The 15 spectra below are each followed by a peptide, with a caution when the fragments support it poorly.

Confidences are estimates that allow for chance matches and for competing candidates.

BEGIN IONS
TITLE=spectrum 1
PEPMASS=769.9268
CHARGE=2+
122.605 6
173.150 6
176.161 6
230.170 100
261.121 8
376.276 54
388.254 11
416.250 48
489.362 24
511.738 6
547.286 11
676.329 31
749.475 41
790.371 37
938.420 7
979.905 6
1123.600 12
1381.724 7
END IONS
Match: (tmt)-WMENPYIK(tmt)
Conf.: 0.99
Theoretical neutral mass: 1537.8369 Da
Protein match: Ephrin type-B receptor 4 (EPHB4, P54760)
Residues: 130-137
Precursor neutral mass: 1537.839 Da
Termini: one end was not made by the enzyme
Fragment annotation: 230.170 is cleaved tag, 376.276 is y_1, 416.250 is b_1, 749.475 is y_4, 790.371 is b_4, 676.329 is b_3, 489.362 is y_2, 1123.600 is y_7, 388.254 is a_1, 547.286 is b_2, 261.121 is int. PY

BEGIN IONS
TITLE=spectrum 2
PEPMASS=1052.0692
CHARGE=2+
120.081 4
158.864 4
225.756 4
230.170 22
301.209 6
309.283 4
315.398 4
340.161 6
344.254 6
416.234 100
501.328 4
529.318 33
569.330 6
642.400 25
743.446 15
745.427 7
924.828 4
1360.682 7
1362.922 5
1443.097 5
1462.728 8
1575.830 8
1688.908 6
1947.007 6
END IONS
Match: (tmt)-ADIITPNQFEAELLSGR
Conf.: 0.90
Theoretical neutral mass: 2102.1211 Da
Protein match: Pyridoxal kinase (PDXK, O00764)
Residues: 144-160
Precursor neutral mass: 2102.124 Da
Termini: one end was not made by the enzyme
Fragment annotation: 416.234 is b_2, 529.318 is b_3, 642.400 is b_4, 230.170 is cleaved tag, 743.446 is b_5, 1360.682 is y_12, 745.427 is y_7, 340.161 is int. PNQ, 301.209 is b_1, 501.328 is a_3, 120.081 is immonium F

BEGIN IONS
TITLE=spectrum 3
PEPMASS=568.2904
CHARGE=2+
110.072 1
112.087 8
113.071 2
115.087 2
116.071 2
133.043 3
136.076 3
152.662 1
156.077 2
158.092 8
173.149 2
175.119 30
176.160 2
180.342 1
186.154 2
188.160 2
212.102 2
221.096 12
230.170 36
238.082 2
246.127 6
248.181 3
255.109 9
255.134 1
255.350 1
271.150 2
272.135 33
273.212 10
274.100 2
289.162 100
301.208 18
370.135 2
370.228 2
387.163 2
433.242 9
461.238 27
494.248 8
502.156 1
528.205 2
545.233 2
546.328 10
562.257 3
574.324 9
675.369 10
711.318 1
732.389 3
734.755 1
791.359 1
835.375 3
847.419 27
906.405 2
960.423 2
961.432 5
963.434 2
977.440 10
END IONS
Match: (tmt)-AC(cam)ITGDNR
Conf.: 0.99
Theoretical neutral mass: 1134.5654 Da
Protein match: Adenosine kinase (ADK, P55263)
Residues: 142-149
Precursor neutral mass: 1134.566 Da
Termini: one end was not made by the enzyme
Fragment annotation: 289.162 is y_2, 230.170 is cleaved tag, 272.135 is y_2-NH3, 175.119 is y_1, 847.419 is b_6, 461.238 is b_2, 301.208 is b_1, 675.369 is b_4, 273.212 is a_1, 546.328 is a_3, 433.242 is a_2, 574.324 is b_3, 112.087 is immonium R-NH3, 158.092 is y_1-NH3, 732.389 is b_5, 835.375 is y_7, 562.257 is y_5, 133.043 is immonium C(cam), 387.163 is y_3-NH3, 271.150 is y_2-H2O, 545.233 is y_5-NH3

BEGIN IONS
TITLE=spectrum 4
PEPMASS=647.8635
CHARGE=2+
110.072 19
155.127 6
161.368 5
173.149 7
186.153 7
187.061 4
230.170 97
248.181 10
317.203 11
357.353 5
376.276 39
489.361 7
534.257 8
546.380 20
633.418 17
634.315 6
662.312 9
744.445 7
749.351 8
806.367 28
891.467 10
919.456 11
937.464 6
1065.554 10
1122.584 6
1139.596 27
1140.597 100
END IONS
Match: (tmt)-SGC(cam)QSGIK(tmt)
Conf.: 0.99
Theoretical neutral mass: 1293.7117 Da
Protein match: Filaggrin-2 (FLG2, Q5D862)
Residues: 315-322
Precursor neutral mass: 1293.712 Da
Termini: one end was not made by the enzyme
Fragment annotation: 230.170 is cleaved tag, 376.276 is y_1, 806.367 is b_6, 546.380 is y_3, 633.418 is y_4, 919.456 is b_7, 317.203 is b_1, 662.312 is b_4, 749.351 is b_5, 534.257 is b_3, 744.445 is y_5-NH3, 489.361 is y_2, 634.315 is a_4

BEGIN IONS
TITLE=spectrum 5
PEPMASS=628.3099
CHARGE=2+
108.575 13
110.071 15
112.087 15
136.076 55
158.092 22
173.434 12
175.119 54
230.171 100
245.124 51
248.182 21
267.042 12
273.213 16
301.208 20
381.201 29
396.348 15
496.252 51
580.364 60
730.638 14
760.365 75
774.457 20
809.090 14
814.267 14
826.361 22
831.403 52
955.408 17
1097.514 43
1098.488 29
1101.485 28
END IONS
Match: (tmt)-AEGGSEAYSR
Conf.: 0.99
Theoretical neutral mass: 1254.6043 Da
Protein match: Protein FAM83H (FAM83H, Q6ZRV2)
Residues: 36-45
Precursor neutral mass: 1254.605 Da
Termini: one end was not made by the enzyme
Fragment annotation: 230.171 is cleaved tag, 760.365 is b_6, 136.076 is immonium Y, 175.119 is y_1, 831.403 is b_7, 496.252 is y_4, 245.124 is y_2-NH3, 826.361 is y_8, 158.092 is y_1-NH3, 301.208 is b_1, 955.408 is y_9, 273.213 is a_1, 112.087 is immonium R-NH3

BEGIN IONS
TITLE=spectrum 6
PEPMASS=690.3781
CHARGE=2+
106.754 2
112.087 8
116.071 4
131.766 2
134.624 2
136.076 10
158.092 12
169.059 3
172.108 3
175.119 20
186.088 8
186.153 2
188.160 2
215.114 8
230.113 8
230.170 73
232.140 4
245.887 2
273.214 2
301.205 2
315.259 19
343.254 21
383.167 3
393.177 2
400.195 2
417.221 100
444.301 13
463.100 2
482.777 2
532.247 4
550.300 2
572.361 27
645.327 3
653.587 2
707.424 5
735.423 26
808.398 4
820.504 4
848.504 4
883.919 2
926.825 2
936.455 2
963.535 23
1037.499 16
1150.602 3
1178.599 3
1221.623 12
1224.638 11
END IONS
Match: (tmt)-LTQYIDGQGR
Conf.: 0.99
Theoretical neutral mass: 1378.7408 Da
Precursor neutral mass: 1378.742 Da
Fragment annotation: 417.221 is y_4, 230.170 is cleaved tag, 572.361 is b_3, 735.423 is b_4, 963.535 is b_6, 343.254 is b_1, 175.119 is y_1, 315.259 is a_1, 1037.499 is y_9, 444.301 is b_2, 158.092 is y_1-NH3, 136.076 is immonium Y, 112.087 is immonium R-NH3, 215.114 is y_2-NH3, 230.113 is int. TQ, 186.088 is int. GQ, 707.424 is a_4, 808.398 is y_7, 232.140 is y_2, 532.247 is y_5, 848.504 is b_5, 645.327 is y_6, 393.177 is int. TQY, 936.455 is y_8, 400.195 is y_4-NH3

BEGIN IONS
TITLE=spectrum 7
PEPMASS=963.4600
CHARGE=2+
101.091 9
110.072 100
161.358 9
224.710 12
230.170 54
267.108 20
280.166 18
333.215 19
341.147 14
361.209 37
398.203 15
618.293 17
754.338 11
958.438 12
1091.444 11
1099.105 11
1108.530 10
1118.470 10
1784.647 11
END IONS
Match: (tmt)-MPC(cam)PQDC(cam)PISLHEL
Conf.: 0.90
Theoretical neutral mass: 1924.9048 Da
Protein match: Tyrosine-protein kinase Fyn (FYN, P06241)
Residues: 485-498
Precursor neutral mass: 1924.905 Da
Termini: one end was not made by the enzyme
Fragment annotation: 110.072 is immonium H, 230.170 is cleaved tag, 361.209 is b_1, 267.108 is int. HE, 333.215 is a_1, 618.293 is b_3, 398.203 is y_3, 341.147 is int. PQD, 958.438 is b_6, 1118.470 is b_7

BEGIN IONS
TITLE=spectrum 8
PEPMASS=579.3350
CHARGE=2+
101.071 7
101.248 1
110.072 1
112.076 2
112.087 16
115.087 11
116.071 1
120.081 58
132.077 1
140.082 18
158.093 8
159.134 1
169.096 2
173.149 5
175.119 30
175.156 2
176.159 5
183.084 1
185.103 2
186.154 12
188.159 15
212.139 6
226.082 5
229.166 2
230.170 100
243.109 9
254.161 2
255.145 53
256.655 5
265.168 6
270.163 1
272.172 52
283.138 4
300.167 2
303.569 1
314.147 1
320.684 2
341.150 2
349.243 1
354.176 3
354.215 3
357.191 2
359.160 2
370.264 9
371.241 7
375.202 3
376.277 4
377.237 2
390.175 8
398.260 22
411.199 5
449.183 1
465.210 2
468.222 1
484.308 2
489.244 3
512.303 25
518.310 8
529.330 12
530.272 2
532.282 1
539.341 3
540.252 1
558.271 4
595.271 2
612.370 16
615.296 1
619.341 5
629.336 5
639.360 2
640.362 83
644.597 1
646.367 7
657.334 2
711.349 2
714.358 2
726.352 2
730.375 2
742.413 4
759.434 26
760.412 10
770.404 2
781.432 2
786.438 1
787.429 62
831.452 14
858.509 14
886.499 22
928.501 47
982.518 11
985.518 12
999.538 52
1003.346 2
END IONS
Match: (tmt)-PANQFVPR
Conf.: 0.99
Theoretical neutral mass: 1156.6556 Da
Protein match: Casein kinase II subunit beta (CSNK2B, P67870)
Residues: 179-186
Precursor neutral mass: 1156.655 Da
Fragment annotation: 230.170 is cleaved tag, 640.362 is b_4, 787.429 is b_5, 120.081 is immonium F, 255.145 is y_2-NH3, 272.172 is y_2, 175.119 is y_1, 759.434 is a_5, 512.303 is b_3, 398.260 is b_2, 886.499 is b_6, 112.087 is immonium R-NH3, 612.370 is a_4, 831.452 is y_7, 858.509 is a_6, 760.412 is y_6, 370.264 is a_2, 243.109 is int. NQ, 158.093 is y_1-NH3, 518.310 is y_4, 390.175 is int. NQF, 101.071 is immonium Q, 371.241 is y_3, 646.367 is y_5, 629.336 is y_5-NH3, 489.244 is int. NQFV, 375.202 is int. QFV, 354.215 is y_3-NH3, 770.404 is b_5-NH3, 254.161 is y_2-H2O, 484.308 is a_3, 314.147 is int. ANQ

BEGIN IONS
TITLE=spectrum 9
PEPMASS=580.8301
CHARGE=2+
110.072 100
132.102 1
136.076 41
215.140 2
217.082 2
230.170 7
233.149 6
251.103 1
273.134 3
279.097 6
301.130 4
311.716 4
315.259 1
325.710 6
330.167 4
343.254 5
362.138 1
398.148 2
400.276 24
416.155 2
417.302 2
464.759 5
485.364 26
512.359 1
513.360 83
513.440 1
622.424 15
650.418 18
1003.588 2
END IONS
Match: (tmt)-LGLHYDTL
Conf.: 0.99
Theoretical neutral mass: 1159.6440 Da
Protein match: Cyclin-K (CCNK, O75909)
Residues: 64-71
Precursor neutral mass: 1159.646 Da
Termini: one end was not made by the enzyme
Fragment annotation: 110.072 is immonium H, 513.360 is b_3, 136.076 is immonium Y, 485.364 is a_3, 400.276 is b_2, 650.418 is b_4, 622.424 is a_4, 230.170 is cleaved tag, 233.149 is y_2, 279.097 is int. YD, 325.710 is b_4 2+, 464.759 is b_6 2+, 343.254 is b_1, 330.167 is y_3-H2O, 301.130 is int. HY, 273.134 is int. HY-CO, 215.140 is y_2-H2O, 416.155 is int. HYD, 217.082 is int. DT, 132.102 is y_1, 315.259 is a_1, 251.103 is int. YD-CO

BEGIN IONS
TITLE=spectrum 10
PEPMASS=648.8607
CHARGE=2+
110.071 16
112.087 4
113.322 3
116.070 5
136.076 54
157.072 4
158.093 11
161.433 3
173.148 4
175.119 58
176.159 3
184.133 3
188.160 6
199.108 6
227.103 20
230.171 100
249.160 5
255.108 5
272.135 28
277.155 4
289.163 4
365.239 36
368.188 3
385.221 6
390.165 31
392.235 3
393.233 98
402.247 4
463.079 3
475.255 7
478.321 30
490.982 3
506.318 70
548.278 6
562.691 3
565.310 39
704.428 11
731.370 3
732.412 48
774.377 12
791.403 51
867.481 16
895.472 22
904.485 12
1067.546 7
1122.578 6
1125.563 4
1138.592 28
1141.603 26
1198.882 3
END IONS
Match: (tmt)-YIPEYLNR
Conf.: 0.99
Theoretical neutral mass: 1295.7077 Da
Protein match: 5'-AMP-activated protein kinase catalytic subunit alpha-2 (PRKAA2, P54646)
Residues: 232-239
Precursor neutral mass: 1295.707 Da
Termini: one end was not made by the enzyme
Fragment annotation: 230.171 is cleaved tag, 393.233 is b_1, 506.318 is b_2, 175.119 is y_1, 136.076 is immonium Y, 791.403 is y_6, 732.412 is b_4, 565.310 is y_4, 365.239 is a_1, 390.165 is int. PEY, 478.321 is a_2, 272.135 is y_2-NH3, 895.472 is b_5, 227.103 is int. PE, 867.481 is a_5, 774.377 is y_6-NH3, 904.485 is y_7, 158.093 is y_1-NH3, 548.278 is y_4-NH3, 199.108 is int. PE-CO, 385.221 is y_3-NH3, 249.160 is int. YL-CO, 289.163 is y_2, 277.155 is int. YL, 402.247 is y_3, 112.087 is immonium R-NH3

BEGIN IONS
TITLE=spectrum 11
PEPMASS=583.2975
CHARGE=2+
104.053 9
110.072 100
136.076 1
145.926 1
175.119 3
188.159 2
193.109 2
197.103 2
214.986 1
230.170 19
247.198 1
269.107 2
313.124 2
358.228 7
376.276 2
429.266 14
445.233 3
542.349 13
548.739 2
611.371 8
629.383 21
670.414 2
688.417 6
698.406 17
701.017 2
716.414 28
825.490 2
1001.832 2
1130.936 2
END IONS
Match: (tmt)-QALSSHMY
Conf.: 0.98
Theoretical neutral mass: 1164.5800 Da
Protein match: Mitotic checkpoint serine/threonine-protein kinase BUB1 (BUB1, O43683)
Residues: 664-671
Precursor neutral mass: 1164.580 Da
Termini: one end was not made by the enzyme
Fragment annotation: 110.072 is immonium H, 716.414 is b_5, 629.383 is b_4, 230.170 is cleaved tag, 698.406 is b_5-H2O, 429.266 is b_2, 542.349 is b_3, 104.053 is immonium M, 611.371 is b_4-H2O, 358.228 is b_1, 688.417 is a_5, 269.107 is y_4 2+, 313.124 is y_2, 136.076 is immonium Y

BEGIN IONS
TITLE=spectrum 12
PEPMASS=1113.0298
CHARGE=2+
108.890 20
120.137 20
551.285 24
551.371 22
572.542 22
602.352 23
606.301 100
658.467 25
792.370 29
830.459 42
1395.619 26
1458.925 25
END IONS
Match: (tmt)-MQLVEHYTSDADGLC(cam)TR
Conf.: 0.90
Theoretical neutral mass: 2224.0455 Da
Protein match: Tyrosine-protein kinase CSK (CSK, P41240)
Residues: 150-166
Precursor neutral mass: 2224.045 Da
Termini: one end was not made by the enzyme
Fragment annotation: 606.301 is y_5, 830.459 is b_5, 792.370 is y_7, 1395.619 is y_12, 602.352 is b_3

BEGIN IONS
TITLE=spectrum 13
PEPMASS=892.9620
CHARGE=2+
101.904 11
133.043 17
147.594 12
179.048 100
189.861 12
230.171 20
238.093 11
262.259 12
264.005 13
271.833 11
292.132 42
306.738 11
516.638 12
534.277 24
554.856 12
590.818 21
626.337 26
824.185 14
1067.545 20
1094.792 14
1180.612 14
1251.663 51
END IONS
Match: (tmt)-DRQFQYIAIELC(cam)
Conf.: 0.80
Precursor neutral mass: 1783.909 Da
Fragment annotation: 179.048 is y_1, 1251.663 is b_8, 292.132 is y_2, 626.337 is b_8 2+, 534.277 is b_6 2+, 590.818 is b_7 2+, 230.171 is cleaved tag, 1067.545 is b_6, 133.043 is immonium C(cam)

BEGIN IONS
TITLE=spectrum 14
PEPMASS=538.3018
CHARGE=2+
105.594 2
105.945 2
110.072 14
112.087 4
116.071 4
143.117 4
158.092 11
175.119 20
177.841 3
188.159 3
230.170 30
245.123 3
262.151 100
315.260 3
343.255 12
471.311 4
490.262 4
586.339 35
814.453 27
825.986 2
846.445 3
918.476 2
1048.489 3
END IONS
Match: (tmt)-LQDIDSR
Conf.: 0.98
Theoretical neutral mass: 1074.5872 Da
Precursor neutral mass: 1074.589 Da
Termini: one end was not made by the enzyme
Fragment annotation: 262.151 is y_2, 586.339 is b_3, 230.170 is cleaved tag, 814.453 is b_5, 175.119 is y_1, 343.255 is b_1, 158.092 is y_1-NH3, 112.087 is immonium R-NH3, 471.311 is b_2, 490.262 is y_4, 245.123 is y_2-NH3, 315.260 is a_1

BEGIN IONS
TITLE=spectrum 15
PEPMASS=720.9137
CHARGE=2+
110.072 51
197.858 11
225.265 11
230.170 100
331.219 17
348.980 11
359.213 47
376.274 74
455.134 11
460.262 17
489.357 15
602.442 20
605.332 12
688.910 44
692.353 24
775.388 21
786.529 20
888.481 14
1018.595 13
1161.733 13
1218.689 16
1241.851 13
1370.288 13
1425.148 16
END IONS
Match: (tmt)-ETMTM(ox)ILK(tmt)
Conf.: 0.95
Close rivals: (tmt)-ETM(ox)TMILK(tmt) - 0.05
Same sequence; the site is what is uncertain.
Theoretical neutral mass: 1439.8134 Da
Protein match: Ribosomal protein S6 kinase alpha-3 (RPS6KA3, P51812)
Residues: 275-282
Precursor neutral mass: 1439.813 Da
Fragment annotation, taking the likeliest candidate: 230.170 is cleaved tag, 376.274 is y_1, 359.213 is b_1, 688.910 is precursor-CH4SO 2+, 692.353 is b_4, 775.388 is b_5-CH4SO, 602.442 is y_3, 786.529 is y_5-CH4SO, 460.262 is b_2, 331.219 is a_1, 489.357 is y_2

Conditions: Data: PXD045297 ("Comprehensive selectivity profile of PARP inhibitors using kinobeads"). The sample is from Homo sapiens. Enzyme used for proteolysis: trypsin.